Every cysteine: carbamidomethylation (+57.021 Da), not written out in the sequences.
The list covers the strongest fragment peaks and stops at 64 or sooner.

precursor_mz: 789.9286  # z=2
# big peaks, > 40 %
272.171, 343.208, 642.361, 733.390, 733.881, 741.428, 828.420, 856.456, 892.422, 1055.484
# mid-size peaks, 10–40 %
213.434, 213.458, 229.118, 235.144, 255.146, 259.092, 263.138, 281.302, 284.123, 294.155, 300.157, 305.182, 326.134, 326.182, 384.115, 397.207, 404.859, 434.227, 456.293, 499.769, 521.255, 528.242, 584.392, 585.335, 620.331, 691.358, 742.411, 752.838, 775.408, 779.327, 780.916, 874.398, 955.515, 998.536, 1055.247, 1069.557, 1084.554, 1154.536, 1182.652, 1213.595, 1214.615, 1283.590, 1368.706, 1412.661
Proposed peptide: LPGELAK(+42.01)HAVSEGTK - very high, 99%
PTMs: acetylation on K7
Chemical formula: C69H115N19O23
Monoisotopic mass: 1577.8413 Da
Explained intensity: 26%
Cleavages seen: 11 of 14
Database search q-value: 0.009
Observed mass: 1577.843 Da
Annotated peaks: 305.182 (y3) | 434.227 (y4) | 521.255 (y5) | 620.331 (y6) | 691.358 (y7) | 828.420 (y8) | 998.536 (y9) | 499.769 (y9^2) | 1069.557 (y10) | 1182.652 (y11) | 1368.706 (y13) | 733.390 (y14^2) | 397.207 (b4) | 780.916 (prec-18^2) | 284.123 (internal PGE) | 300.157 (internal GEL)

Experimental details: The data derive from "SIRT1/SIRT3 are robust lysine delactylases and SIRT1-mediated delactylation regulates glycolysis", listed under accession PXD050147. The sample derives from Homo sapiens. HepG2 cell lysates were digested in solution with trypsin. Peptides were enriched with pan anti-Kla or pan anti-Kac antibody beads in NETN buffer, eluted with 0.1% TFA, and analysed label-free on a Q Exactive HF. The protein sample was treated with trypsin for digestion. How were the spectra acquired? On Q Exactive HF, using HCD.